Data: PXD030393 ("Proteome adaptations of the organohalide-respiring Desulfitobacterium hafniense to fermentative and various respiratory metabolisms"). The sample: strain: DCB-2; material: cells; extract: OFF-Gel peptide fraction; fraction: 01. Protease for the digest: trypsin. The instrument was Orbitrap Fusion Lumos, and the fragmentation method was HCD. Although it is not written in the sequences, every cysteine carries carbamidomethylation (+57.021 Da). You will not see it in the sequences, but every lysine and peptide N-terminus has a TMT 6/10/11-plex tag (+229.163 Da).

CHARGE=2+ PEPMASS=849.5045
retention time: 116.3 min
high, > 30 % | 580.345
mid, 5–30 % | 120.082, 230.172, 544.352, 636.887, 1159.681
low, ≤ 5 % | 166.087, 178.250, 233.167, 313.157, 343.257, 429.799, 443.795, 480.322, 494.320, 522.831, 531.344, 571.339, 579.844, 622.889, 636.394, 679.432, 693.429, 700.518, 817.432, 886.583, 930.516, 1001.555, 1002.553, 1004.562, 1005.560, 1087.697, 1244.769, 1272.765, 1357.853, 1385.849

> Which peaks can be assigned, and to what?
y1+ +F at 166.09, y2+ +F at 313.16, b1+ +L at 343.26, b2+ +K at 700.52, b4+ +GE at 886.58, b5++ +T at 494.32, b6++ +G at 522.83, b7+ +D at 1159.68, b7++ at 580.35, b8+ +I at 1272.77, b8++ at 636.89, b9+ +L at 1385.85, b9++ at 693.43, b7-H2O++ at 571.34, a8+ at 1244.77, a9+ at 1357.85, Imm-F at 120.08, intact tag at 230.17

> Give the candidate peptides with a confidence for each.
1. LKGETGDILFF (near certain)